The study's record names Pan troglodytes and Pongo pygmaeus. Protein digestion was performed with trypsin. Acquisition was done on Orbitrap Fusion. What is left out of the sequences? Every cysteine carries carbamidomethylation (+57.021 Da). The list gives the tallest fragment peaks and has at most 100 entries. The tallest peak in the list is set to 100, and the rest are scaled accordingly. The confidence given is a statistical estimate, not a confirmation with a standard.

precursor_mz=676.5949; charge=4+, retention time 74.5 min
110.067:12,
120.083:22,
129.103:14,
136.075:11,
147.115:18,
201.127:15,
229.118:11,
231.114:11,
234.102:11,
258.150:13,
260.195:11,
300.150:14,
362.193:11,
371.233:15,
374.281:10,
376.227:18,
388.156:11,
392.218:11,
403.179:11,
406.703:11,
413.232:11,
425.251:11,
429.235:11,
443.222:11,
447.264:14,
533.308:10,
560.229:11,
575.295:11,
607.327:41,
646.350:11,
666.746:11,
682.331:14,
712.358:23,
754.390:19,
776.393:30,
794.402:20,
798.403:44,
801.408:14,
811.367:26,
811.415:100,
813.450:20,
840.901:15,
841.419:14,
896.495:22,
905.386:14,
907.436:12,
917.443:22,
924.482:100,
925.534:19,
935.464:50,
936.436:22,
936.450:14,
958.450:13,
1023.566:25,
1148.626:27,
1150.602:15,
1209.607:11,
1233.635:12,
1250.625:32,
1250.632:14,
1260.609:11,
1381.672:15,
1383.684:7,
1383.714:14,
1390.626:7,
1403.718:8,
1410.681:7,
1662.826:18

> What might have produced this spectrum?
VIHEQFGIVEGLMTTIHSYTATQK
Probability: 0.99
Could also be: none close

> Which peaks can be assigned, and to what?
immonium F (120.08), y1-H2O (129.10), immonium Y (136.08), y1 (147.12), int(VE) (229.12), y2-NH3 (258.15), y4 (447.26), y10²⁺ (575.30), b5 (607.33), y12-H2O²⁺ (682.33), b6 (754.39), y14²⁺ (776.39), y7 (798.40), b7 (811.42), y15²⁺ (840.90), a8 (896.50), y8-H2O (917.44), b8 (924.48), y8 (935.46), b9 (1023.57), b11 (1209.61), y11-NH3 (1233.64), y11 (1250.63), y12 (1381.67), y15-H2O (1662.83)